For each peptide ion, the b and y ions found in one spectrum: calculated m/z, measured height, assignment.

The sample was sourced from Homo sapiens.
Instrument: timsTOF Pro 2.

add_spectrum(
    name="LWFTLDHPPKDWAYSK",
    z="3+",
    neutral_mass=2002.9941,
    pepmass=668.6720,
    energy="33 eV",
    ms2=[(397.208,54,"y3"),(546.280,100,"y9^2+"),(614.809,48,"y10^2+"),(654.325,46,"y5"),(672.323,25,"y11^2+"),(728.865,41,"y12^2+"),(779.388,64,"y13^2+"),(852.923,86,"y14^2+"),(897.446,73,"y7"),(913.457,32,"b7"),(945.962,64,"y15^2+"),(1091.552,57,"y9"),(1343.638,45,"y11")]
)

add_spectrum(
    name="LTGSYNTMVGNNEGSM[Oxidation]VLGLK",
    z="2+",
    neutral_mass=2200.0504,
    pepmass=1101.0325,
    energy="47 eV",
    ms2=[(317.218,60,"y3"),(430.302,71,"y4"),(522.256,78,"b5"),(529.371,76,"y5"),(737.346,88,"b7"),(868.387,66,"b8"),(967.455,98,"b9"),(1234.610,100,"y12"),(1333.678,79,"y13")]
)

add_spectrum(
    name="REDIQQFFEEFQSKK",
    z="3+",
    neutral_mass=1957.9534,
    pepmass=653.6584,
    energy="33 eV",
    ms2=[(401.178,70,"b3"),(514.262,51,"b4"),(595.298,36,"y9^2+"),(642.321,91,"b5"),(659.327,43,"y10^2+"),(766.409,79,"y6"),(770.379,52,"b6"),(895.452,75,"y7"),(1042.520,43,"y8"),(1064.516,100,"b8")]
)

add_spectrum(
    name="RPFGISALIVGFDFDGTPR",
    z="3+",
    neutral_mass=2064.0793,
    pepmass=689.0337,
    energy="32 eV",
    ms2=[(272.172,44,"y2"),(421.748,72,"b8^2+"),(478.290,52,"b9^2+"),(555.764,9,"y10^2+"),(571.335,48,"b5"),(692.336,28,"y6"),(729.404,22,"b7"),(807.363,39,"y7"),(842.488,81,"b8"),(954.432,52,"y8"),(955.572,26,"b9"),(1011.453,100,"y9"),(1110.521,21,"y10"),(1111.662,34,"b11")]
)